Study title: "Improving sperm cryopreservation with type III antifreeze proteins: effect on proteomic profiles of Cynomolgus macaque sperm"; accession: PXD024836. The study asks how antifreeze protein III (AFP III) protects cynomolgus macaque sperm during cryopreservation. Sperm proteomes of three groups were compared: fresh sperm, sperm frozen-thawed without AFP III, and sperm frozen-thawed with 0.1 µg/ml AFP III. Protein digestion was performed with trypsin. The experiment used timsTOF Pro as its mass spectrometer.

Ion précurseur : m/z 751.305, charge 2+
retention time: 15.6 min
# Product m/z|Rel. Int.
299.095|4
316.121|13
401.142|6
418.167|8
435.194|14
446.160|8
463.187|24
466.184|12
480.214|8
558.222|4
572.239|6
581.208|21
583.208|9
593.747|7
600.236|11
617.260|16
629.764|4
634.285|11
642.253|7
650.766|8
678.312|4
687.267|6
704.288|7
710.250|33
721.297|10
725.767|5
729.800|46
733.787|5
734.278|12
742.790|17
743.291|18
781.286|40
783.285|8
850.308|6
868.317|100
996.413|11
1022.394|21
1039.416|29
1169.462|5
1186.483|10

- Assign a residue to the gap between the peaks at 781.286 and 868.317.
  The distance between the peaks is 87.031, which fits the residue mass of serine (S), 87.032.

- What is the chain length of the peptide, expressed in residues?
  12 residues.

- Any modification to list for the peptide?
  Yes, the peptide carries carbamylation on K5 and carbamidomethylation on C10.

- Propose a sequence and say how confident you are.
  SNNFK[Carbamyl]SAEDC[Carbamidomethyl]MR (90%)

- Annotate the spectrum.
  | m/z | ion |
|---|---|
| 868.32 | y7 |
| 781.29 | y6 |
| 710.25 | y5 |
| 1039.42 | y8 |
| 463.19 | b4 |
| 1022.39 | y8-NH3 |
| 581.21 | y4 |
| 743.29 | precursor-NH3++ iso1 |
| 742.79 | precursor-NH3++ |
| 617.26 | b5-NH3 |
| 435.19 | a4 |
| 316.12 | b3 |
| 466.18 | y3 |
| 634.29 | b5 |
| 1186.48 | y9 |
| 446.16 | b4-NH3 |
| 650.77 | y10++ |
| 704.29 | b6-NH3 |
| 593.75 | y9++ |
| 642.25 | y10-NH3++ |
| 850.31 | y7-H2O |
| 1169.46 | y9-NH3 |
| 299.10 | b3-NH3 |

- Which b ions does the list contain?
  b3, b4 and b5.

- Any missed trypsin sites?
  Missed cleavages: none.

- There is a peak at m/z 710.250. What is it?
  m/z 710.250 is assigned as y5, that is, the last 5 residues (EDCMR), charge 1+.